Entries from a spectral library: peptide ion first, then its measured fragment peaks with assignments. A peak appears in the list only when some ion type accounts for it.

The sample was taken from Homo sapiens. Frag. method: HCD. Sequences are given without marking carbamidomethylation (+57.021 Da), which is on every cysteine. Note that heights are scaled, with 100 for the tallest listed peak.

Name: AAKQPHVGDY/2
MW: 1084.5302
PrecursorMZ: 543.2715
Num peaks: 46
101.07 3 Imm-Q
110.07 5 Imm-H
115.09 33 a2
136.07 13 Imm-Y
143.08 22 b2
173.06 4 int GD
182.08 27 y1
200.14 19 int AK
235.12 24 int PH
237.13 8 int HV
240.13 5 b5-NH3(2+)
257.16 5 int KQ
271.18 12 b3
272.12 10 int VGD
297.11 16 y2
317.18 29 b6(2+)
328.20 4 int AKQ
334.19 10 int PHV
354.13 8 y3
366.71 7 b7(2+)
381.22 10 b4-H2O
395.22 4 b8(2+)
399.23 36 b4
452.73 26 b9(2+)
453.20 12 y4
463.72 8 y8-NH3(2+)
472.23 43 y8(2+)
491.27 7 int KQPH
499.24 4 y9-NH3(2+)
506.23 16 int PHVGD
507.75 26 y9(2+)
534.27 6 p-H2O(2+)
534.76 6 p-NH3(2+)
590.25 36 y5
605.35 5 a6
633.34 23 b6
669.29 3 y6-H2O
687.31 100 y6
704.41 3 a7
732.41 9 b7
797.35 19 y7-H2O
798.34 26 y7-NH3
815.36 24 y7
904.46 6 b9
943.46 34 y8
1014.50 5 y9
Certainty: 99%